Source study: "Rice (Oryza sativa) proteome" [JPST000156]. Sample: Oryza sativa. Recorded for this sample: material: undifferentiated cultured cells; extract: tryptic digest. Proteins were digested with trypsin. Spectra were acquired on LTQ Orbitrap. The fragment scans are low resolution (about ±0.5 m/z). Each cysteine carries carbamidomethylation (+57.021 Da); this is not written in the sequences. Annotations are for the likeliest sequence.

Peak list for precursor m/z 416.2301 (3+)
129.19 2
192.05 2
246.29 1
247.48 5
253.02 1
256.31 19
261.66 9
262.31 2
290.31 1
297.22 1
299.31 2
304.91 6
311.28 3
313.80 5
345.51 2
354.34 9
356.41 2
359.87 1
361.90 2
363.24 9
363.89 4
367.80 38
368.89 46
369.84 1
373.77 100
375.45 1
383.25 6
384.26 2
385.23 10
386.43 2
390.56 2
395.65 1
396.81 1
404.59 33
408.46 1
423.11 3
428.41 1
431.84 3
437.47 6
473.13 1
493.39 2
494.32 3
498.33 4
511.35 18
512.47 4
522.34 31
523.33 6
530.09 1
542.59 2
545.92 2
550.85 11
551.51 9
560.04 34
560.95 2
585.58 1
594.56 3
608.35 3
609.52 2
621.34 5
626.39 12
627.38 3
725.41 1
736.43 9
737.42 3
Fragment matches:
m/z 511.35: y4
m/z 626.39: y5 +D
m/z 313.80: y5++
m/z 363.24: y6++ +V
m/z 431.84: y7++ +H
m/z 385.23: b3 +RVE
m/z 522.34: b4 +H
m/z 261.66: b4++
m/z 621.34: b5 +V
m/z 311.28: b5++
m/z 736.43: b6 +D
m/z 368.89: b6++
m/z 437.47: b7++ +H
m/z 550.85: b9++ +AR
m/z 367.80: b9+++
m/z 493.39: y4-H2O
m/z 608.35: y5-H2O
m/z 354.34: y6-H2O++
m/z 256.31: b2 or y4++
m/z 512.47: y4 isotope
m/z 523.33: b4 isotope
m/z 609.52: y5-H2O isotope
m/z 627.38: y5 isotope
m/z 737.42: b6 isotope
Putative peptide: RVEHVDHARK
Certainty: near certain
Chemical formula: C52H87N21O15
Calculated mass: 1245.6691 Da
Mass error: -0.5 ppm
Backbone bonds with an ion: 6 of 9
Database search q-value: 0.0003
Precursor neutral mass: 1245.668 Da